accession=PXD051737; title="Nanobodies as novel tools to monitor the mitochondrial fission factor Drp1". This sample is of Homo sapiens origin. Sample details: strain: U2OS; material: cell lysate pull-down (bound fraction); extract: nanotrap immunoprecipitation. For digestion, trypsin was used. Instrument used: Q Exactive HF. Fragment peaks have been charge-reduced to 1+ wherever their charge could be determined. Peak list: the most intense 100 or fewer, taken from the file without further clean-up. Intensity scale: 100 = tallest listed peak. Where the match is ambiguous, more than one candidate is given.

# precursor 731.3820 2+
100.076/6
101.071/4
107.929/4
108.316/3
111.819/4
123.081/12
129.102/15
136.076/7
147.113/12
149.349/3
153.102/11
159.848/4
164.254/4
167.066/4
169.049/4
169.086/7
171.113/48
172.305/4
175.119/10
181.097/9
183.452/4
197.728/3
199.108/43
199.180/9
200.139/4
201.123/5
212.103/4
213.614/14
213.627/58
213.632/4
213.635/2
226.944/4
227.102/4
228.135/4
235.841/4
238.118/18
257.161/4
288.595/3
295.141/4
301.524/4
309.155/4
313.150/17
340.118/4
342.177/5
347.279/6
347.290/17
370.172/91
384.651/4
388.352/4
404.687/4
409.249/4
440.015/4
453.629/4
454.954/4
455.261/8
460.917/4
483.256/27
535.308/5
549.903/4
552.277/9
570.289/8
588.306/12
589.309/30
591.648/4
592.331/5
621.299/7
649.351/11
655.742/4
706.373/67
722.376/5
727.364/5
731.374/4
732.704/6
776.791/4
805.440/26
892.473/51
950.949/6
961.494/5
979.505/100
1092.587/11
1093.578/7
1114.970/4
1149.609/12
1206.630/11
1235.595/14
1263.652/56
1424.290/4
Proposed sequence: (+26.02)-ATGGGLSSVGGGSSTIK
Est. probability: 0.85
Also possible: none close
PTMs: an acetaldehyde adduct on the N-terminus
Calculated mass: 1460.7471 Da
Bond coverage: 12 of 16
From protein: Keratin, type II cytoskeletal 6B (KRT6B, P04259)
Location: 534-550
Organism: Homo sapiens
Measured neutral mass: 1460.749 Da
Order not shown by the fragments: A1-T2, S13-I16
Marked peaks: 129.102 (y1-H2O); 147.113 (y1); 171.113 (a2); 181.097 (b2-H2O); 199.108 (b2); 201.123 (internal-LS); 228.135 (a3); 238.118 (b3-H2O); 295.141 (b4-H2O); 313.150 (b4); 342.177 (a5); 370.172 (b5); 455.261 (a6); 483.256 (b6); 535.308 (y5); 552.277 (b7-H2O); 570.289 (b7); 592.331 (y6); 649.351 (y7); 706.373 (y8); 722.376 (precursor-H2O 2+); 805.440 (y9); 892.473 (y10); 961.494 (y11-H2O); 979.505 (y11); 1092.587 (y12); 1149.609 (y13); 1206.630 (y14); 1263.652 (y15)